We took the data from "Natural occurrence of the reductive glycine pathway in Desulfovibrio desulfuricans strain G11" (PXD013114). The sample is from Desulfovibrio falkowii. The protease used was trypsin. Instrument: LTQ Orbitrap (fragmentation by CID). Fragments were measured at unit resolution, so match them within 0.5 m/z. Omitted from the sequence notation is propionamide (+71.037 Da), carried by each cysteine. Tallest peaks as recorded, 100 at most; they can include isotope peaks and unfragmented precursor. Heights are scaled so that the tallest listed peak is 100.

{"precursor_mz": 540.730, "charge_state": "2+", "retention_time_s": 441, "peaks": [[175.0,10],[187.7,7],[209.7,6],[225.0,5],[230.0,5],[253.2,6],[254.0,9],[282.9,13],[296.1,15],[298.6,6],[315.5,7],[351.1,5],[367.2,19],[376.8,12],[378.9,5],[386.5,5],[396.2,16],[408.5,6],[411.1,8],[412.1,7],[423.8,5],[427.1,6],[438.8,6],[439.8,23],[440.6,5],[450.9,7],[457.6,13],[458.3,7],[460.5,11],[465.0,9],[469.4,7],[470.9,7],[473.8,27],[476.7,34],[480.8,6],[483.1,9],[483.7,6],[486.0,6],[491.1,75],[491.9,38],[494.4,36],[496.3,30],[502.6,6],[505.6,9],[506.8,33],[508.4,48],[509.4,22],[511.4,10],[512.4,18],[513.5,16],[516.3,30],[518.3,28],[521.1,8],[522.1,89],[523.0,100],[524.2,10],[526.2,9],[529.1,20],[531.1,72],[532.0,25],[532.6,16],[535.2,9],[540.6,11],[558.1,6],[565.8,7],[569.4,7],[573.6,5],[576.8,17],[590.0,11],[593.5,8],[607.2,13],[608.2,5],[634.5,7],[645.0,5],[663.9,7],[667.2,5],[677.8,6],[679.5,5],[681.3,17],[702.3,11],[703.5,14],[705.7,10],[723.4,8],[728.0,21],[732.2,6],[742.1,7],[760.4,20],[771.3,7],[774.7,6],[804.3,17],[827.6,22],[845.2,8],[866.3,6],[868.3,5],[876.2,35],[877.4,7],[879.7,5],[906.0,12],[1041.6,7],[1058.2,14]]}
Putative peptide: GM[Oxidation]CGGNAVER - 90%
Molecular formula: C40H69N15O16S2 | Calculated monoisotopic mass: 1079.4488 Da | Share of listed intensity explained: 8% | Bond coverage: 5 of 9 | Protein's organism: Desulfovibrio falkowii | Neutral mass: 1079.445 Da | Stretches of unproven order: G4-N6, A7-E9
Peak assignments: y1 +R at 175.0, y7 at 702.3, y8 +C at 876.2, y9++ +M[Oxidation] at 512.4, b6 at 607.2, b8-NH3 at 760.4, a3 at 351.1, b6 iso1 at 608.2